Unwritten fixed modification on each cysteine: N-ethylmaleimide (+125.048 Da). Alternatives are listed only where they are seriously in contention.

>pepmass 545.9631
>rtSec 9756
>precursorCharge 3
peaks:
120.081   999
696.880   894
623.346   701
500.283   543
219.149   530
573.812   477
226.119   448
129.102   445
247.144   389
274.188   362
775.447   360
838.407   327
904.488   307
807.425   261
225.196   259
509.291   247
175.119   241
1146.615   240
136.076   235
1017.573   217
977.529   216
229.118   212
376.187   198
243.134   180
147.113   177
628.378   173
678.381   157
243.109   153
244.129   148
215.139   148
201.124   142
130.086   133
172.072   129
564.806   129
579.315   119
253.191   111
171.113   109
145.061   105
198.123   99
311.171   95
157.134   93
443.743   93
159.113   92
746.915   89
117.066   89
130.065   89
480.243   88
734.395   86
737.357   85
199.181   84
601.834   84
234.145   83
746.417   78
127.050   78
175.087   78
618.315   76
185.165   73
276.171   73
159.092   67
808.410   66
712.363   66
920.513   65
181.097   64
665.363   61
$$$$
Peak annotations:
175.119 y1
274.188 y2
500.283 y4
628.378 y5
775.447 y6
904.488 y7
1017.573 y8
509.291 y8^2
1146.615 y9
573.812 y9^2
623.346 y10^2
696.880 y11^2
746.417 y12^2
145.061 b2
244.129 b3
443.743 y7-H2O^2
564.806 y9-H2O^2
127.050 b2-H2O
226.119 b3-H2O
117.066 a2
201.124 internal VE-CO
215.139 internal EL-CO
219.149 internal VF-CO
229.118 internal VE
243.134 internal EL
247.144 internal VF
276.171 internal FK
376.187 internal FVE
120.081 F immonium
746.915 y12^2 13C
First choice: GSVFVELEFKPEVR (99%)
Share of listed intensity explained: 67%; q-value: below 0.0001; Order not shown by the fragments: G1-S2, P11-E12

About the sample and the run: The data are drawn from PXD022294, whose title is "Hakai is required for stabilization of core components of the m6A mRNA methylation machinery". The sample was prepared from Drosophila melanogaster. Conditions of this sample: strain: S2R+; material: cells; genotype: control knockdown (lacZ dsRNA). The protein sample was treated with trypsin for digestion. Which instrument and fragmentation? Q Exactive Plus and HCD.